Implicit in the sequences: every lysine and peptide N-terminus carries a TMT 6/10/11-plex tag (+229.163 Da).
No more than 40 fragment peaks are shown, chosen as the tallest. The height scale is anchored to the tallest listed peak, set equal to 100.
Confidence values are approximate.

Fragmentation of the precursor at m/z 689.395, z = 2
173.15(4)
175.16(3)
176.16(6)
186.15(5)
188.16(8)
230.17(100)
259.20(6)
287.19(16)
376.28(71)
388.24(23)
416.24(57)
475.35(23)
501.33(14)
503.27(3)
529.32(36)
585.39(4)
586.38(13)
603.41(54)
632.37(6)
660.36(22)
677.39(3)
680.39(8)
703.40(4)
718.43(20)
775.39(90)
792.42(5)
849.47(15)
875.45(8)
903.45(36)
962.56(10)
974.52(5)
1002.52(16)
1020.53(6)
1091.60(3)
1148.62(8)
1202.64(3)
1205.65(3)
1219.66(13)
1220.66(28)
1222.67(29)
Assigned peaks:
376.28,y1
475.35,y2
603.41,y3
718.43,y4
849.47,y5
962.56,y6
1091.60,y7
287.19,b1
416.24,b2
529.32,b3
660.36,b4
775.39,b5
903.45,b6
1002.52,b7
585.39,y3-18
586.38,y3-17
259.20,a1
388.24,a2
501.33,a3
632.37,a4
875.45,a6
974.52,a7
680.39,prec-18^2
230.17,tag ion
Sequence: GELMDQVK
How sure: 99%
Formula: C54[13C]8H106N12[15N]2O18S
Intensity explained: 83%
Backbone bonds with an ion: 7 of 7
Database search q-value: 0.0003
Protein's organism: Drosophila melanogaster
Measured neutral mass: 1376.775 Da

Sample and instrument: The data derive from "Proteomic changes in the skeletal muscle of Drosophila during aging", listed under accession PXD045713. The sample was sourced from Drosophila melanogaster. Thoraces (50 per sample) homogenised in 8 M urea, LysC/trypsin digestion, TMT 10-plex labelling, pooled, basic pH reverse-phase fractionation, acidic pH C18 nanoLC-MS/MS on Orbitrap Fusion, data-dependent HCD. The sample: run type: fraction series; strain: w1118; material: thorax (skeletal muscle), male; mixed conditions: age 1 week and 8 weeks; fraction: 13. Cleaved with trypsin. Acquisition details: instrument Orbitrap Fusion, fragmentation HCD.